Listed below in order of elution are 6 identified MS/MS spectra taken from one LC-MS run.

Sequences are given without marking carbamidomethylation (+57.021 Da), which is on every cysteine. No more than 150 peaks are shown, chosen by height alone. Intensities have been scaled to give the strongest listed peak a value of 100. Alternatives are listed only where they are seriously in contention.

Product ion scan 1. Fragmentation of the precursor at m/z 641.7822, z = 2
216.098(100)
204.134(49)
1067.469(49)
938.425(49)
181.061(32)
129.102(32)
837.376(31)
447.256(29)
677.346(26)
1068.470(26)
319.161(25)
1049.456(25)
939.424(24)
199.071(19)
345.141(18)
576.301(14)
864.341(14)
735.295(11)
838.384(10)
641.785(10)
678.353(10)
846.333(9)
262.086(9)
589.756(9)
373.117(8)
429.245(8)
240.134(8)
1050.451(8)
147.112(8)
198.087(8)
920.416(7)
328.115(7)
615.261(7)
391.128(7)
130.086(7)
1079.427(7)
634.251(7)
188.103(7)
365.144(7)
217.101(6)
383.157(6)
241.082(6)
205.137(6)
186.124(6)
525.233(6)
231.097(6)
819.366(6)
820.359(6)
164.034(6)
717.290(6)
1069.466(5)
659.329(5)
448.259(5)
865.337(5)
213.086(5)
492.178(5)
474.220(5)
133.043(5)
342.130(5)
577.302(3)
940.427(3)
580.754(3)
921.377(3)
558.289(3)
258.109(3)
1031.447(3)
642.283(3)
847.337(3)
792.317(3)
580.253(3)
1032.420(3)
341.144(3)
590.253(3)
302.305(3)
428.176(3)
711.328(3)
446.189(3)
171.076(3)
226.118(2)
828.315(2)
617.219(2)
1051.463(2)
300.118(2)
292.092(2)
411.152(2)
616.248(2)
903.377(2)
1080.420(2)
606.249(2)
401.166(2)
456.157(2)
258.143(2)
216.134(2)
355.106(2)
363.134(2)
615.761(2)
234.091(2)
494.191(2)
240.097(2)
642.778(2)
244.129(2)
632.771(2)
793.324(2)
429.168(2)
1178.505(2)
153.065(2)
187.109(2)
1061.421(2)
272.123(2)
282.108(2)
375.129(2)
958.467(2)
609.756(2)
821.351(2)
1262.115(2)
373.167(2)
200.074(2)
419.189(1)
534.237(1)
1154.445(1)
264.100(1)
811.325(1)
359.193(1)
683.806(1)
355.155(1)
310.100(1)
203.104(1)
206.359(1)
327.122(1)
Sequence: SQETCTEKDGK
Confidence: confident, 99%
Cleavages seen: 9 of 10
Order not shown by the fragments: S1-Q2
Peak annotations:
129.102 → y1-H2O
130.086 → y1-NH3
133.043 → imm. C(cam)
147.112 → y1
186.124 → y2-H2O
187.109 → y2-NH3
188.103 → a2
198.087 → b2-H2O
199.071 → b2-NH3
200.074 → b2-NH3 M+1
203.104 → int. ET-CO
204.134 → y2
205.137 → y2 M+1
213.086 → int. ET-H2O
216.098 → b2
216.134 → int. KD-CO
217.101 → b2 M+1
231.097 → int. ET
234.091 → int. TC-CO
240.097 → int. QE-H2O
240.134 → int. EK-H2O
244.129 → int. KD
258.109 → int. QE
258.143 → int. EK
262.086 → int. TC
319.161 → y3
328.115 → b3-NH3
345.141 → b3
359.193 → int. TEK
363.134 → int. TCT
373.117 → int. ETC-H2O
391.128 → int. ETC
419.189 → y7(2+)
428.176 → b4-H2O
429.245 → y4-H2O
446.189 → b4
447.256 → y4
448.259 → y4 M+1
474.220 → int. TEKD
492.178 → int. ETCT
525.233 → y9-H2O(2+)
534.237 → y9(2+)
558.289 → y5-H2O
576.301 → y5
577.302 → y5 M+1
589.756 → y10-NH3(2+)
590.253 → y10-NH3(2+) M+1
641.785 → parent(2+)
642.283 → parent(2+) M+1
677.346 → y6
678.353 → y6 M+1
819.366 → y7-H2O
820.359 → y7-NH3
837.376 → y7
838.384 → y7 M+1
920.416 → y8-H2O
938.425 → y8
939.424 → y8 M+1
940.427 → y8 M+2
1049.456 → y9-H2O
1050.451 → y9-H2O M+1
1051.463 → y9-H2O M+2
1061.421 → b9-H2O
1067.469 → y9
1068.470 → y9 M+1
1069.466 → y9 M+2
1079.427 → b9
1178.505 → y10-NH3

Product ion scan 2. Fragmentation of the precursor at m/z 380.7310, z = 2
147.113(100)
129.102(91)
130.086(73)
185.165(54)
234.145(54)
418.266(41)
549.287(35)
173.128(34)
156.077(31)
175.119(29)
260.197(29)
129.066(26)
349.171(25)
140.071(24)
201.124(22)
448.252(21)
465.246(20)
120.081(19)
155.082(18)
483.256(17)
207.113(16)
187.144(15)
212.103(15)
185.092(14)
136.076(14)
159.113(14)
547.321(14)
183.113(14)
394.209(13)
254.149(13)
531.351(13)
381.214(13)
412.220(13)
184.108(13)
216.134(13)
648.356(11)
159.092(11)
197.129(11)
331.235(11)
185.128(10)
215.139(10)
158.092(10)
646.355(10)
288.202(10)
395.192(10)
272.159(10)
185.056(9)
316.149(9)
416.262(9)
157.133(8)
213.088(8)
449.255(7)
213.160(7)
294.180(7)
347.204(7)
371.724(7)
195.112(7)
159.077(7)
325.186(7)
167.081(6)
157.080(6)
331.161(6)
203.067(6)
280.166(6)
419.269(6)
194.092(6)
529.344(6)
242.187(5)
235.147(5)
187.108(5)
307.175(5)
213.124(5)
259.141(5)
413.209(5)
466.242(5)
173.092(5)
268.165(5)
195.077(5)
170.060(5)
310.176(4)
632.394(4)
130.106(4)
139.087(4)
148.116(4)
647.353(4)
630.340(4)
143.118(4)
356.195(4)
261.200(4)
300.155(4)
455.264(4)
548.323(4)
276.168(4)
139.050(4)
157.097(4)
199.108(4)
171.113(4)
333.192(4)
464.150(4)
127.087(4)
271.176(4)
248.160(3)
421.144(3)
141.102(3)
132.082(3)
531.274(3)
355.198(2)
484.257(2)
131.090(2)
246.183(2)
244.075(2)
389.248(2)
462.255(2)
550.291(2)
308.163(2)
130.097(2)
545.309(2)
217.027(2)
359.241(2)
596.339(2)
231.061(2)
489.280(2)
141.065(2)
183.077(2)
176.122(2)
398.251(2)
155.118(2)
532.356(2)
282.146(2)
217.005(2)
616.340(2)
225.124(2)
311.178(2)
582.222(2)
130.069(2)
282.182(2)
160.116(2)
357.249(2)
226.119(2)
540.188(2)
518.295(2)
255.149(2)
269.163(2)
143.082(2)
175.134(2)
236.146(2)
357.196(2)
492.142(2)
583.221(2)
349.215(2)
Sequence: QTLSALK
Confidence: confident, 99%
Cleavages seen: 6 of 6
Order not shown by the fragments: none
Peak annotations:
129.102 → y1-H2O
130.086 → y1-NH3
131.090 → y1-NH3 M+1
147.113 → y1
148.116 → y1 M+1
201.124 → y4-NH3(2+)
212.103 → b2-H2O
213.088 → b2-NH3
242.187 → y2-H2O
254.149 → int. LSA-H2O
260.197 → y2
261.200 → y2 M+1
272.159 → int. LSA
325.186 → b3-H2O
331.235 → y3
371.724 → parent-H2O(2+)
412.220 → b4-H2O
418.266 → y4
419.269 → y4 M+1
483.256 → b5-H2O
484.257 → b5-H2O M+1
531.351 → y5
532.356 → y5 M+1
596.339 → b6-H2O
632.394 → y6

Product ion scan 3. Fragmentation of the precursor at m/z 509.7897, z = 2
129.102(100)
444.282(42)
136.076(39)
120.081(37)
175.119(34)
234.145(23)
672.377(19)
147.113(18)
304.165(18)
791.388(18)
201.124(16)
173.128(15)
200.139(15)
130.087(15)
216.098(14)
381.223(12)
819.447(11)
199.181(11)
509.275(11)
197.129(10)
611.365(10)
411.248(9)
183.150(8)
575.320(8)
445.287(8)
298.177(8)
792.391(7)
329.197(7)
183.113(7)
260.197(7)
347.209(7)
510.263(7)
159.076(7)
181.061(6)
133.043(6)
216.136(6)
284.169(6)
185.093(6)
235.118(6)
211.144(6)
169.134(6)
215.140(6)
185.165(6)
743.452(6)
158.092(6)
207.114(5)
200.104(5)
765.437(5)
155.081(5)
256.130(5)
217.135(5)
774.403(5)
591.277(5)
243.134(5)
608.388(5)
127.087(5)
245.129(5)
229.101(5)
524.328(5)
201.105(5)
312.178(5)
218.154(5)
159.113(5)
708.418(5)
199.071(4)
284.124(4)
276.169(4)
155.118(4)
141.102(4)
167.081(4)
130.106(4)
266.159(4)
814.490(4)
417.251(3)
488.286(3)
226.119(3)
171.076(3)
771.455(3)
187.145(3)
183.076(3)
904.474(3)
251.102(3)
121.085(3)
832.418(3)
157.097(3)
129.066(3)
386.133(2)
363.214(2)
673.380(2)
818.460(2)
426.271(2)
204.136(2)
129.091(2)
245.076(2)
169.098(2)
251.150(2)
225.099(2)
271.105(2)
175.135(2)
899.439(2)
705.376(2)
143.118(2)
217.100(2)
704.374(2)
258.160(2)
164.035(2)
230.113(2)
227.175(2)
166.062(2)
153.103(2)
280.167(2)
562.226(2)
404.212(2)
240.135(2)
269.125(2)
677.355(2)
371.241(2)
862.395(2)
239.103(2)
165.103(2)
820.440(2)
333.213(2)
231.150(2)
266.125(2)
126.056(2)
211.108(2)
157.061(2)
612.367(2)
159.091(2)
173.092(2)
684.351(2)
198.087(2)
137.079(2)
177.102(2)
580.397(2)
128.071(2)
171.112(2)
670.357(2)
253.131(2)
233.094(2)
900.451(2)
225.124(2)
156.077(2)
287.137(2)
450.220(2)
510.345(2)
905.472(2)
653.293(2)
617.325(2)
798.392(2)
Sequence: AKFPMPISK
Confidence: confident, 99%
Cleavages seen: 6 of 8
Order not shown by the fragments: A1-K2, P6-I7
Peak annotations:
120.081 → imm. F
121.085 → imm. F M+1
129.102 → y1-H2O
130.087 → y1-NH3
130.106 → y1-H2O M+1
147.113 → y1
183.113 → b2-NH3
200.139 → b2
216.136 → y2-H2O
234.145 → y2
280.167 → int. PIS-H2O
298.177 → int. PIS
329.197 → b3-H2O
347.209 → b3
426.271 → y4-H2O
444.282 → y4
445.287 → y4 M+1
575.320 → y5
672.377 → y6
673.380 → y6 M+1
819.447 → y7

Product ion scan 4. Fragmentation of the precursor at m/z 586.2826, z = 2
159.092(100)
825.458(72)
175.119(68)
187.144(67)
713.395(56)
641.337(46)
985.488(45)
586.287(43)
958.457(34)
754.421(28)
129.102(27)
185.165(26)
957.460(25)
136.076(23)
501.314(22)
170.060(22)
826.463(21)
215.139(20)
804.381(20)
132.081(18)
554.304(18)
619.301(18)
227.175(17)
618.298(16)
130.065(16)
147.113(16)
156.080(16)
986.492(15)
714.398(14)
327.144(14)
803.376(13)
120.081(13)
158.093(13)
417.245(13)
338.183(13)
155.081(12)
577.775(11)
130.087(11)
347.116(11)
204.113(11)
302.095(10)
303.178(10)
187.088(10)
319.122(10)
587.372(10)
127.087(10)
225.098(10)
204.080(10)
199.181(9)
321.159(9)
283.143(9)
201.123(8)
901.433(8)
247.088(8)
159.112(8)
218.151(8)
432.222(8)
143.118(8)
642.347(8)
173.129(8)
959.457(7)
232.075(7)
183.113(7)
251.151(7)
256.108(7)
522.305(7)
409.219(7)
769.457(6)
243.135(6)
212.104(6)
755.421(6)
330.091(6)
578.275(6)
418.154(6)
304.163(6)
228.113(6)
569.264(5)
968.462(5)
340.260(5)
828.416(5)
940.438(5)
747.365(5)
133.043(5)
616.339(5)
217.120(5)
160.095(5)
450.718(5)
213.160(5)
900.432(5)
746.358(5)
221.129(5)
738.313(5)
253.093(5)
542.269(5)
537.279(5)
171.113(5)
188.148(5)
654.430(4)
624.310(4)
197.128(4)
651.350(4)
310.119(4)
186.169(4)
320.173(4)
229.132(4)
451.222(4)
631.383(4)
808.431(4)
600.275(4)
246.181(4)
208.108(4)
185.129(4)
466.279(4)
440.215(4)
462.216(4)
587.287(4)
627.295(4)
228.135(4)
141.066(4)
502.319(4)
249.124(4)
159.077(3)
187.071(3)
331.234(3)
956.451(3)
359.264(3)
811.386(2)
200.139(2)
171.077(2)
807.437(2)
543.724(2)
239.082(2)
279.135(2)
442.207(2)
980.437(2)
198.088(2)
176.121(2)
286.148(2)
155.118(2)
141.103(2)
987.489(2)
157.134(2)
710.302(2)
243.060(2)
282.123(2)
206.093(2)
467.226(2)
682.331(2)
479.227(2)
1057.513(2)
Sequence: WCALSHLER
Confidence: probable, 90%
Cleavages seen: 8 of 8
Order not shown by the fragments: none
Peak annotations:
133.043 → imm. C(cam)
158.093 → y1-NH3
159.092 → imm. W
160.095 → imm. W M+1
175.119 → y1
176.121 → y1 M+1
286.148 → y2-H2O
304.163 → y2
319.122 → a2
320.173 → int. LSH-H2O
338.183 → int. LSH
347.116 → b2
409.219 → int. ALSH
417.245 → y3
418.154 → b3
467.226 → int. SHLE
537.279 → y4-NH3
554.304 → y4
577.775 → parent-NH3(2+)
578.275 → parent-NH3(2+) M+1
586.287 → parent(2+)
624.310 → y5-NH3
641.337 → y5
754.421 → y6
755.421 → y6 M+1
808.431 → y7-NH3
825.458 → y7
826.463 → y7 M+1
968.462 → y8-NH3
985.488 → y8
986.492 → y8 M+1
987.489 → y8 M+2
Probably co-isolated: LVGPGQWEGAR/2 at m/z 585.31, with b2 213.160, y3 303.178, y4 432.222, y5 618.298, y6 746.358, y7 803.376, y8 900.432, y9 957.460

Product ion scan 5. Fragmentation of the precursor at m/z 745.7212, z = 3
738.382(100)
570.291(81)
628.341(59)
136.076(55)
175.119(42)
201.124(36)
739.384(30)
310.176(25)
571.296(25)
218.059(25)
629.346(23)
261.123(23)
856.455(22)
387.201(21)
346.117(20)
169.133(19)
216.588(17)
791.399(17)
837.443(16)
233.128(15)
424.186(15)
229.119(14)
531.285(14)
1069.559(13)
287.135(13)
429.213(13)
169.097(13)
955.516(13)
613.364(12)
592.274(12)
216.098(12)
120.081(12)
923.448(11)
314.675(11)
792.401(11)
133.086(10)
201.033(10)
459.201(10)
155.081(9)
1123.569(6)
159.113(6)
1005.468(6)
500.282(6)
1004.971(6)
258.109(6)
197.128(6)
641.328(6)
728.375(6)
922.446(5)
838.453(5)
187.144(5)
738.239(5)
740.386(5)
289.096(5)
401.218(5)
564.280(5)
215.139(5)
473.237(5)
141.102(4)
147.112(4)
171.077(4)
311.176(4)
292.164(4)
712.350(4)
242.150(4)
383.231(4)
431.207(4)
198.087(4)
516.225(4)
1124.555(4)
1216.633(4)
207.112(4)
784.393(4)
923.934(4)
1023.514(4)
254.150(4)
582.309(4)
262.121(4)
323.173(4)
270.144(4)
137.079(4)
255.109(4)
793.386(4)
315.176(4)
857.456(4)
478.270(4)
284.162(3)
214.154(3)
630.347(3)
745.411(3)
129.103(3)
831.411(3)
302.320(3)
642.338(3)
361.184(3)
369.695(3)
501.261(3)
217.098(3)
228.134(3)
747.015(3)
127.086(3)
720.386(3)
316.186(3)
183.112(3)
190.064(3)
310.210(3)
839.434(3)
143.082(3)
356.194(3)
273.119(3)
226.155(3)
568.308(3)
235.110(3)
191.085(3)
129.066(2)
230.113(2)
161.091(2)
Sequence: GCQLGPVSVTITNAVPAPYYK
Confidence: confident, 99%
Cleavages seen: 13 of 20
Order not shown by the fragments: G1-C2, P6-V7, S8-I11, T12-A14
Peak annotations:
129.103 → y1-H2O
136.076 → imm. Y
137.079 → imm. Y M+1
147.112 → y1
190.064 → a2
218.059 → b2
254.150 → int. GPV
284.162 → int. PVS
287.135 → int. TNA
292.164 → y2-H2O
310.176 → y2
316.186 → int. TIT
346.117 → b3
361.184 → y6-NH3(2+)
369.695 → y6(2+)
383.231 → int. PVSV
424.186 → int. PYY
429.213 → int. PAPY
431.207 → a4
459.201 → b4
473.237 → y3
516.225 → b5
570.291 → y4
571.296 → y4 M+1
592.274 → int. PAPYY
641.328 → y5
712.350 → b7
738.382 → y6
739.384 → y6 M+1
740.386 → y6 M+2
837.443 → y7
838.453 → y7 M+1
1123.569 → y10

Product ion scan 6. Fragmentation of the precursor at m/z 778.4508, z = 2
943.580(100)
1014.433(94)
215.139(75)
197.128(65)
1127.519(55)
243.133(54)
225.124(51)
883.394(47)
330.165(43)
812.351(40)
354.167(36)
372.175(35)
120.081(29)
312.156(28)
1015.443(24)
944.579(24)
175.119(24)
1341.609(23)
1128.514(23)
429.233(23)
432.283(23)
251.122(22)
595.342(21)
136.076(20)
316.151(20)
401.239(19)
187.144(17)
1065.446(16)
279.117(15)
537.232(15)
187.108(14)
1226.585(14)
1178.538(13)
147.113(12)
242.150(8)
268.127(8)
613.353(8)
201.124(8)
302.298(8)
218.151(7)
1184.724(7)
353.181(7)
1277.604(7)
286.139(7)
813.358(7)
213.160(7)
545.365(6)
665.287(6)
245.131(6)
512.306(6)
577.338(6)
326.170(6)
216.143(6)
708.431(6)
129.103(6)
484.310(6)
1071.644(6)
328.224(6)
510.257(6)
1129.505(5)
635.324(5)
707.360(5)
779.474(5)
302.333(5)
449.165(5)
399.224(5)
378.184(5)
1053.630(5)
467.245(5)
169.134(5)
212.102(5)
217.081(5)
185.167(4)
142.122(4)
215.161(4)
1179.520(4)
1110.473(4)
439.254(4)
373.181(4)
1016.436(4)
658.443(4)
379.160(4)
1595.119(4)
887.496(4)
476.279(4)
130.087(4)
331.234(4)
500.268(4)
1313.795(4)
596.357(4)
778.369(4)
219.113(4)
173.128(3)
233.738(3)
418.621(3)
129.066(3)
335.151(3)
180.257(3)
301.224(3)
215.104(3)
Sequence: ELELQPSTLLTLAK
Confidence: confident, 99%
Cleavages seen: 10 of 13
Order not shown by the fragments: E1-L2, P6-T8
Peak annotations:
129.103 → y1-H2O
130.087 → y1-NH3
147.113 → y1
201.124 → y2-NH3
215.139 → a2
216.143 → a2 M+1
218.151 → y2
225.124 → b2-H2O
243.133 → b2
268.127 → int. PST-H2O
286.139 → int. PST
328.224 → int. TLL
331.234 → y3
354.167 → b3-H2O
372.175 → b3
373.181 → b3 M+1
399.224 → int. PSTL
432.283 → y4
467.245 → b4-H2O
512.306 → int. PSTLL
545.365 → y5
613.353 → int. PSTLLT
658.443 → y6
943.580 → y9
944.579 → y9 M+1
1053.630 → y10-H2O
1071.644 → y10
1184.724 → y11
Probably co-isolated: MFVLDEADEMLSR/2 at m/z 778.36, with y1 175.119, b2 279.117, b3 378.184, y9 1065.446, y10 1178.538, y11 1277.604

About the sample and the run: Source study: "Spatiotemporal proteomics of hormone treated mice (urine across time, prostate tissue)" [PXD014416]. Derived from Mus musculus. Sample details: material: prostate; treatment: untreated; time: 8 weeks. Enzyme used for proteolysis: trypsin. Acquired on Q Exactive with HCD.